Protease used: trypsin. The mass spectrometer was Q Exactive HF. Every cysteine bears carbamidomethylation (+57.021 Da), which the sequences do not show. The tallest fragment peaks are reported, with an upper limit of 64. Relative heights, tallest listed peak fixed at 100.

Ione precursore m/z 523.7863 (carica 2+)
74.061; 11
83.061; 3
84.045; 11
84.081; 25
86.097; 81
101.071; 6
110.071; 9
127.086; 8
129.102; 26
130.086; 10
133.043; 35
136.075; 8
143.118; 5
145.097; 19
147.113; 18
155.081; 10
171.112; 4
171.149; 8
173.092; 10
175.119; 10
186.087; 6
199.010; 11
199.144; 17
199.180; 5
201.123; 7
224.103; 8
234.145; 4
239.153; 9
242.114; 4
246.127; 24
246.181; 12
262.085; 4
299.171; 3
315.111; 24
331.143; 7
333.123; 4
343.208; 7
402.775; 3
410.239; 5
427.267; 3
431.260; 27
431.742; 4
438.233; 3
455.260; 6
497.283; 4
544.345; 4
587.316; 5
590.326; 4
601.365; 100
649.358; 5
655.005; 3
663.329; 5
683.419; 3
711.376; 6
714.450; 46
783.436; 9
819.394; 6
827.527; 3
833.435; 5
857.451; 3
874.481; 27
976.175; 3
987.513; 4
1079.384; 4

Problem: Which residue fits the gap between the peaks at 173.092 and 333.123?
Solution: They sit 160.031 apart, and that matches cysteine (C) with carbamidomethylation (residue mass 160.031).

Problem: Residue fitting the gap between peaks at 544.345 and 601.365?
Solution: The separation is 57.020, consistent with glycine (G) at residue mass 57.021.

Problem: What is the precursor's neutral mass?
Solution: The calculation (m/z − 1.00728) × 2 returns 1045.558 Da.

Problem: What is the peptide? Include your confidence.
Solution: ATCIGIGQVK
Conf.: 0.99
Next best: nothing close

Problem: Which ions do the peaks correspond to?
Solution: 601.365 -> y6, 86.097 -> immonium L/I, 714.450 -> y7, 133.043 -> immonium C(cam), 431.260 -> y4, 874.481 -> y8, 129.102 -> y1-18, 84.081 -> immonium K-17, 315.111 -> b3-18, 145.097 -> a2, 147.113 -> y1, 246.181 -> y2, 84.045 -> immonium Q-17, 74.061 -> immonium T, 155.081 -> b2-18, 130.086 -> y1-17, 173.092 -> b2, 331.143 -> int(CIG), 186.087 -> int(GQ), 101.071 -> immonium Q, 143.118 -> int(IG-28), 333.123 -> b3, 262.085 -> int(TC), 171.112 -> int(IG), 544.345 -> y5, 857.451 -> y8-17, 299.171 -> int(IGQ)

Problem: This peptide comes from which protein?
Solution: Titin (A0A5K4F423), residues 3993 to 4002.

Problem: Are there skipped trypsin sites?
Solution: No, none.

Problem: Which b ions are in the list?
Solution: b2 and b3.

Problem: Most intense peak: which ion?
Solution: The ion observed at m/z 601.365 is y6. It represents the last 6 residues (GIGQVK), charge 1+.